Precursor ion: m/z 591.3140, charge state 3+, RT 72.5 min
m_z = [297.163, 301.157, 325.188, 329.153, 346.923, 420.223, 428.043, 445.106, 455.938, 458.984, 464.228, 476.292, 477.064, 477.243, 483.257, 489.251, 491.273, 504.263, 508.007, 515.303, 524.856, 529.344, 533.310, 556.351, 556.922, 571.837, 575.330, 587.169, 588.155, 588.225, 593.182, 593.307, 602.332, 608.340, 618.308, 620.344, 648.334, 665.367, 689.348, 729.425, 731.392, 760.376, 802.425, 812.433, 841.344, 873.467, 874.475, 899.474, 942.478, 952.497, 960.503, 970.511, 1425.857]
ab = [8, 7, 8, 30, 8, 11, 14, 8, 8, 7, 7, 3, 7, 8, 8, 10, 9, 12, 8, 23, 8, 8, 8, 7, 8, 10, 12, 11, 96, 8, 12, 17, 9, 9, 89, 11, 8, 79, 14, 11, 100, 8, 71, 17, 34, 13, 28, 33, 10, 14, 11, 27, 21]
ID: FREANLAASFGKSINF (99%)
Mods: none; Theoretical neutral mass: 1770.9053 Da; Cleavages seen: 8 of 15; Protein: Dihydrolipoyl dehydrogenase (Cadr_000007787, A0A5N4DYT5); Organism: Camelus dromedarius; Neutral mass: 1770.920 Da
Peaks accounted for:
  731.392 b6
  618.308 b5
  665.367 y6
  802.425 b7
  899.474 y8
  970.511 y9
  812.433 y7
  952.497 y9-H2O
  873.467 b8
  504.263 b4
  960.503 b9
  942.478 b9-H2O
  608.340 y5
  648.334 y6-NH3
  477.243 y9-NH3++

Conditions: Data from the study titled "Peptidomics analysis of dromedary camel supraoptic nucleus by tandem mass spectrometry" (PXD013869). The sample under study is from Camelus dromedarius. Experimental condition: run type: fraction series; material: supraoptic nucleus; setting: winter; extract: aqueous 2,5-dihydroxybenzoic acid extract, C18 HPLC fraction. The spectra come from peptides that were not subjected to protease digestion. Spectra from impact HD.